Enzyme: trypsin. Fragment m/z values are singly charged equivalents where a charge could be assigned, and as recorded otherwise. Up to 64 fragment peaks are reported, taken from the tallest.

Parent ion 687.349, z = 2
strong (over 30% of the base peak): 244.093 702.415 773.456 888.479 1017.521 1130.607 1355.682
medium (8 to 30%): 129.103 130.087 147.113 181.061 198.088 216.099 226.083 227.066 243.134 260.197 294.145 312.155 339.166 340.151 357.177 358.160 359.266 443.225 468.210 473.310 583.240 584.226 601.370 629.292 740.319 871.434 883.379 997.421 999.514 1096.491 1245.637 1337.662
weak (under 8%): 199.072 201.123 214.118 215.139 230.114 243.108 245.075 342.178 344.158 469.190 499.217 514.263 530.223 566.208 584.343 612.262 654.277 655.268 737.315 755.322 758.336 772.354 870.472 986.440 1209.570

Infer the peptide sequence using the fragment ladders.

Given a precursor m/z of 687.349 and a charge of 2+, the neutral mass equals 1372.683 Da.

y ions, from the C-terminus, starting at water plus a proton (19.018):
y1 147.113: +128.095 = K
y2 260.197: +113.084 = L/I
y3 359.266: +99.069 = V
y4 473.310: +114.044 = N
y5 601.370: +128.060 = Q
y6 702.415: +101.045 = T
y7 773.456: +71.041 = A
y8 888.479: +115.023 = D
y9 1017.521: +129.042 = E
y10 1130.607: +113.086 = L/I
y11 1245.637: +115.030 = D
Taking the last y ion from MH+ leaves 128.05 = Q

b-ion series, N-terminus onward, starting at 1.007 (a proton):
b2 244.093: +243.086 = a gap consistent with D + Q, or E + N, or G + W
b3 357.177: +113.084 = L/I

Peptide match QDLEDATQNVIK; calc. mass 1372.683 Da. The masses do not tell L from I, so that choice is not read from the ladders.

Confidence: near certain
Fragment assignments: 147.113 y1; 260.197 y2; 359.266 y3; 473.310 y4; 601.370 y5; 702.415 y6; 773.456 y7; 888.479 y8; 1017.521 y9; 1130.607 y10; 1245.637 y11; 244.093 b2; 357.177 b3; 129.103 y1-H2O; 130.087 y1-NH3; 584.343 y5-NH3; 870.472 y8-H2O; 999.514 y9-H2O; 226.083 b2-H2O; 227.066 b2-NH3; 339.166 b3-H2O; 340.151 b3-NH3; 468.210 b4-H2O; 469.190 b4-NH3; 583.240 b5-H2O; 584.226 b5-NH3; 654.277 b6-H2O; 755.322 b7-H2O; 883.379 b8-H2O; 997.421 b9-H2O; 1096.491 b10-H2O; 1209.570 b11-H2O; 216.099 a2; 214.118 int. NV; 215.139 int. LE-CO; 230.114 int. TQ; 243.108 int. QN; 243.134 int. LE; 342.178 int. QNV; 344.158 int. TQN; 358.160 int. DLE; 443.225 int. TQNV